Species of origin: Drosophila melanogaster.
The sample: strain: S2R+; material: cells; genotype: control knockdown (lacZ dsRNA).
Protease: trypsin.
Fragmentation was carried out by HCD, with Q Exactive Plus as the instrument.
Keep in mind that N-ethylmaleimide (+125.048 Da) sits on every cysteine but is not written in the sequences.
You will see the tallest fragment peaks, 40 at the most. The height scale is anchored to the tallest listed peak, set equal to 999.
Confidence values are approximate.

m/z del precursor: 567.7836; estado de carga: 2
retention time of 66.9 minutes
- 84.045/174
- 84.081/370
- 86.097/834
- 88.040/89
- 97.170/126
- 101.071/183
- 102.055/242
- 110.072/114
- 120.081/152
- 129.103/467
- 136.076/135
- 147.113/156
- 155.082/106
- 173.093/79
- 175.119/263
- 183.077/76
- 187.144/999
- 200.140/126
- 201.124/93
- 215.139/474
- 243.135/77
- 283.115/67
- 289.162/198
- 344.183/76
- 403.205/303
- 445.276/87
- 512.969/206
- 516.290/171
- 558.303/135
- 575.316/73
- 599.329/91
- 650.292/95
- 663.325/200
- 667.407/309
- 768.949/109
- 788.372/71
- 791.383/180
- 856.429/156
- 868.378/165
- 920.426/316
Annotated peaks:
  175.119 y1+ +R
  289.162 y3+ +GG
  403.205 y4+ +N
  516.290 y5+ +I
  663.325 y6+ +M(ox)
  791.383 y7+ +Q
  920.426 y8+ +E
  215.139 b2+ +TL
  344.183 b3+ +E
  599.329 y6-CH4SO+
  856.429 y8-CH4SO+
  187.144 a2+
  243.135 LE internal
  84.045 imm E-H2O
  86.097 imm L/I
  101.071 imm Q
  102.055 imm E
First choice: TLEQM(ox)INGGR (firm, 99%)
Intensity explained: 59%
Cleavages seen: 7 of 9
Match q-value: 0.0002
Source protein: Kinesin-like kinetochore motor protein CENP-meta (cmet, Q9NCG0)
Residues: 1425-1434
Measured neutral mass: 1133.553 Da
Stretches of unproven order: T1-L2